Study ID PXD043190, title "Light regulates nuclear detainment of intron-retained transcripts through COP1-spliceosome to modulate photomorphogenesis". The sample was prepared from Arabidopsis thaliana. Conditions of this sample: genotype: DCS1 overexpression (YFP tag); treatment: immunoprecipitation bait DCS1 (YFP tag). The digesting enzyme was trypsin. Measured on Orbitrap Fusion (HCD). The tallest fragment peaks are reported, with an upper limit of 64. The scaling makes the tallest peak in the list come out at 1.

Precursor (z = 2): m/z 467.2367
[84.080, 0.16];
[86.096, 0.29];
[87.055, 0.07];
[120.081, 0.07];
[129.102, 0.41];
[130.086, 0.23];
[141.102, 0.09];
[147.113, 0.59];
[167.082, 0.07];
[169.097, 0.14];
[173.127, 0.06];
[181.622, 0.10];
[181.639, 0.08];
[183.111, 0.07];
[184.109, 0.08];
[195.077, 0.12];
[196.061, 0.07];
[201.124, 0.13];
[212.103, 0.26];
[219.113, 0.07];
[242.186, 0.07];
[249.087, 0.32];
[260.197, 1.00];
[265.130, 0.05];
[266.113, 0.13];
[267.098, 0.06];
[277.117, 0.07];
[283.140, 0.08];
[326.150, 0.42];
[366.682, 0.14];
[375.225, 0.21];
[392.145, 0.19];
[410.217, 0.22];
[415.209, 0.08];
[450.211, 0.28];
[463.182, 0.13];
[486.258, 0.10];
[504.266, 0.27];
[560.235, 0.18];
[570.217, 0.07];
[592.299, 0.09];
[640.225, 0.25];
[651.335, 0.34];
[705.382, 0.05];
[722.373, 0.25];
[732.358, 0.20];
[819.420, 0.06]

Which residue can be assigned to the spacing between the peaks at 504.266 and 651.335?
They sit 147.069 apart, and that matches phenylalanine (F) (residue mass 147.068).

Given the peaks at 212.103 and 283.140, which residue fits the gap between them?
Observed difference: 71.037. Matching residue: alanine (A). Residue mass: 71.037.

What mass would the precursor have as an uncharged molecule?
932.459 Da; that is (m/z − 1.00728) times 2.

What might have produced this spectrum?
NPAFEDIK
Posterior probability: 0.99

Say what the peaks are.
m/z 147.113: y1
m/z 260.197: y2
m/z 375.225: y3
m/z 504.266: y4
m/z 651.335: y5
m/z 722.373: y6
m/z 819.420: y7
m/z 410.217: y7²⁺
m/z 212.103: b2
m/z 283.140: b3
m/z 129.102: y1-H2O
m/z 130.086: y1-NH3
m/z 242.186: y2-H2O
m/z 486.258: y4-H2O
m/z 195.077: b2-NH3
m/z 265.130: b3-H2O
m/z 266.113: b3-NH3
m/z 87.055: a1
m/z 184.109: a2
m/z 141.102: internal-PA-CO
m/z 169.097: internal-PA
m/z 219.113: internal-AF
m/z 277.117: internal-FE
m/z 392.145: internal-FED
m/z 463.182: internal-AFED
m/z 560.235: internal-PAFED
m/z 84.080: imm(K-NH3)
m/z 86.096: imm(L/I)
m/z 120.081: imm(F)

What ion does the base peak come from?
m/z: 260.197 | Ion: y2 | Description: the last 2 residues (IK), charge 1+